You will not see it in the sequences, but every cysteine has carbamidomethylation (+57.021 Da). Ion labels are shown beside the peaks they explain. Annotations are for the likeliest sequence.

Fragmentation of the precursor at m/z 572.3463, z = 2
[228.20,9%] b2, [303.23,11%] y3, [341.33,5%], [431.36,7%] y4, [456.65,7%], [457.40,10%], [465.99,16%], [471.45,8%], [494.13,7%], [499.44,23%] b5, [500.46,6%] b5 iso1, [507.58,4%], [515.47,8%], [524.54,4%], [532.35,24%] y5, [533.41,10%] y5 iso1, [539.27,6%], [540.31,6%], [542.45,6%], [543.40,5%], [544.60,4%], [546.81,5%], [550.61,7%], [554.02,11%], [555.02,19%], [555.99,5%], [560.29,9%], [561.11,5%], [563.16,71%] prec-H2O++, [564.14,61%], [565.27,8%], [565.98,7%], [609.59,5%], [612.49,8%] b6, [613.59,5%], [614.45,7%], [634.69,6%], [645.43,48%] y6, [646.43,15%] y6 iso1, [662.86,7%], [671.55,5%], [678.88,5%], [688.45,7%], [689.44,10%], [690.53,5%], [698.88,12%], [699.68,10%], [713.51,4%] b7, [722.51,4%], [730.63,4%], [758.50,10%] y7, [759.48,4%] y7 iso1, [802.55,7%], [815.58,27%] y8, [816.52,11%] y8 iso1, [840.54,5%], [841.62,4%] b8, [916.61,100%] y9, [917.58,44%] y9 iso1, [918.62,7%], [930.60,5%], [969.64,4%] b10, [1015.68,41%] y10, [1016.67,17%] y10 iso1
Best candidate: KVTGIITQGAR - secure
Calculated mass: 1142.6772 Da | Bond coverage: 9 of 10 | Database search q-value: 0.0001 | Protein match: Lactadherin (Mfge8, P70490) | Residues: 340-350 | Species: Rattus norvegicus

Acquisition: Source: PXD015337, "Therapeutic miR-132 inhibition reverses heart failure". Derived from Rattus norvegicus. Recorded for this sample: material: neonatal rat cardiomyocytes, membrane protein fraction. Protein cleavage by trypsin. The spectra were recorded on Orbitrap Fusion Lumos. Fragment masses are of low resolution, good to about 0.5 m/z.